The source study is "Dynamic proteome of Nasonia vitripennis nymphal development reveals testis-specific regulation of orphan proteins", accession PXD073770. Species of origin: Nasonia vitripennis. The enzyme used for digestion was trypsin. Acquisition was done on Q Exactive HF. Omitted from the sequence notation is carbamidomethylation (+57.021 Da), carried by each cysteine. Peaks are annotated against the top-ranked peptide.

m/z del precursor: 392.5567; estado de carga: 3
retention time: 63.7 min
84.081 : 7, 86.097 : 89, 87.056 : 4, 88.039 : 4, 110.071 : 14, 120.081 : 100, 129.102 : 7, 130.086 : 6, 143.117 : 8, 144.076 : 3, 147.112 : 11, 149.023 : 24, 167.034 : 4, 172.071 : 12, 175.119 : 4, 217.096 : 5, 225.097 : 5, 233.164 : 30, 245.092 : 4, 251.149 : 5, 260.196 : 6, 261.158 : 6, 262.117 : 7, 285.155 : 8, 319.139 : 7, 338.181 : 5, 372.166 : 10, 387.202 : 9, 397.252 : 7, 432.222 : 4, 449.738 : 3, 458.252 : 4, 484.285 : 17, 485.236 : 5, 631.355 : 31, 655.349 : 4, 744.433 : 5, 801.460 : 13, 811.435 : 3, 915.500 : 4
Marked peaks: [(147.112, "y1 +K"), (260.196, "y2 +I"), (397.252, "y3 +H"), (484.285, "y4 +S"), (631.355, "y5 +F"), (744.433, "y6 +L"), (801.460, "y7 +G"), (915.500, "y8 +N"), (458.252, "y8++"), (261.158, "b2 +LF"), (432.222, "b4 +NG"), (129.102, "y1-H2O"), (130.086, "y1-NH3"), (449.738, "b8-H2O++"), (233.164, "a2"), (144.076, "internal-NG-CO"), (172.071, "internal-NG"), (225.097, "internal-SH"), (251.149, "internal-HI"), (262.117, "internal-FN"), (285.155, "internal-NGL"), (319.139, "internal-FNG"), (338.181, "internal-SHI"), (372.166, "internal-FSH"), (84.081, "imm K-NH3"), (86.097, "imm L/I"), (87.056, "imm N"), (110.071, "imm H"), (120.081, "imm F")]
Possible sequences:
  LFNGLFSHIK 0.99
Mods: none; Chemical formula: C57H86N14O13; Calculated monoisotopic mass: 1174.6499 Da; Mass error: -1.4 ppm; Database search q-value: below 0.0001; Protein: Methenyltetrahydrofolate synthase domain-containing protein (100123721, A0A7M7GHC4); Protein's organism: Nasonia vitripennis; Residues whose order the peaks leave open: L1-F2